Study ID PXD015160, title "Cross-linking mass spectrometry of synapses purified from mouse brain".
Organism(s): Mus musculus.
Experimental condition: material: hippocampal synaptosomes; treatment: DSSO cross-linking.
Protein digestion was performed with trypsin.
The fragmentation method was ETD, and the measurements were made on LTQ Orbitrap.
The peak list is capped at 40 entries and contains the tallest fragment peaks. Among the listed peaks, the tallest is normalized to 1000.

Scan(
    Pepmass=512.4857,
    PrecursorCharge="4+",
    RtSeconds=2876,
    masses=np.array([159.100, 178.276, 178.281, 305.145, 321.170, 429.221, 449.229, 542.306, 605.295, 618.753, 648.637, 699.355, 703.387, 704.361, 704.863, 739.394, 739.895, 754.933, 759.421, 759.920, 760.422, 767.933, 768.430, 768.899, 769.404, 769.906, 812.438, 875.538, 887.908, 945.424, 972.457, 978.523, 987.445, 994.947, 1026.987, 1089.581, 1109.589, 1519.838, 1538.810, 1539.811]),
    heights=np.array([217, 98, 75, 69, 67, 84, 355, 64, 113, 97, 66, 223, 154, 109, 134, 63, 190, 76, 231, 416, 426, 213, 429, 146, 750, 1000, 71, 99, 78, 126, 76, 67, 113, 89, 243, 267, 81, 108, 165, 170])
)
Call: EIDVDRSGTMNSYEM(+15.99)RK
ID confidence: 0.25
Competing matches: EIDVDRSGTM(+15.99)NSYEMRK (0.20)
Peak labels for the first candidate: none made